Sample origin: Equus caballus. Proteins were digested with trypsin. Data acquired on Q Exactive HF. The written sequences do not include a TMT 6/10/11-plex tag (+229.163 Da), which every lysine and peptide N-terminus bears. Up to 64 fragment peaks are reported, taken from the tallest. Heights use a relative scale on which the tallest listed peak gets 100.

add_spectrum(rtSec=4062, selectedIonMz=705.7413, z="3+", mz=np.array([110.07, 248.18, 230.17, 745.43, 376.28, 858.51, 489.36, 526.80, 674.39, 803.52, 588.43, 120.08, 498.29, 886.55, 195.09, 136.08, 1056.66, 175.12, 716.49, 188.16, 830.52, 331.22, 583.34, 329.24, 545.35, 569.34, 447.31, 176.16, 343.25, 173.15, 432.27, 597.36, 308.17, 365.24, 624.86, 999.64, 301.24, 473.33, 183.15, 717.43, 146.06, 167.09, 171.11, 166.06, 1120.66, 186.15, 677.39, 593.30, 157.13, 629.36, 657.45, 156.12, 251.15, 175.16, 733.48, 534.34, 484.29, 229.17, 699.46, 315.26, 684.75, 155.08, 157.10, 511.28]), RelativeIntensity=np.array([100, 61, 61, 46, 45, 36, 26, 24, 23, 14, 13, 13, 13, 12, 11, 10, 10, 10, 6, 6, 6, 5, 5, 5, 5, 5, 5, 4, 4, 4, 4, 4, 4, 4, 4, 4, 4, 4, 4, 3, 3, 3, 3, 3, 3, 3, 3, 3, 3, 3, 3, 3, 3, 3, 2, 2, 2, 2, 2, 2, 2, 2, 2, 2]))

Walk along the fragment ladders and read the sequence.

A precursor at m/z 705.7413 with charge 3+ means a neutral mass of 2114.202 Da.

y fragments, read from the C-terminus, starting with one water and one proton (19.018):
y1 376.28: +357.26 = K(+229.16)
y2 489.36: +113.08 = L/I
y3 588.43: +99.07 = V
y4 716.49: +128.06 = Q
y5 803.52: +87.03 = S
y? 1120.66: +317.14 = a stretch that the mass alone does not identify
From the last y ion up to MH+: 994.55 = a stretch that the mass alone does not identify

b-ion series, N-terminus onward, starting at 1.007 (a proton):
b1 331.22: +330.21 = T with the terminal +229.16
b2 432.27: +101.05 = T
b3 545.35: +113.08 = L/I
b4 674.39: +129.04 = E
b5 745.43: +71.04 = A
b6 858.51: +113.08 = L/I

Joining the ladders at b 858.51 and y 1120.66: 137.05 = H

Sequence with mass gaps: TTLEALH{317.14}SQVLK. Each L may be isoleucine.

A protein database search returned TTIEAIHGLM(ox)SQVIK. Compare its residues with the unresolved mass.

317.14: GLM(ox), 317.141 by calculation
Calculated mass 2114.218 Da; observed 2114.202 Da.

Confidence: secure, 99%
Peaks accounted for: imm(H) 110.07; HG-CO internal 167.09; GL internal 171.11; HG internal 195.09; intact tag 230.17; IH internal 251.15; IHG internal 308.17; b1 331.22; y1 376.28; b2 432.27; y2 489.36; b7++ 498.29; b8++ 526.80; b3 545.35; b9++ 583.34; y3 588.43; y9-CH4SO++ 597.36; y9++ 629.36; b4 674.39; y10-NH3++ 677.39; y4-NH3 699.46; y4 716.49; a5 717.43; b5 745.43; y5 803.52; a6 830.52; b6 858.51; y6-CH4SO 886.55; y7-CH4SO 999.64; y8-CH4SO 1056.66; y8 1120.66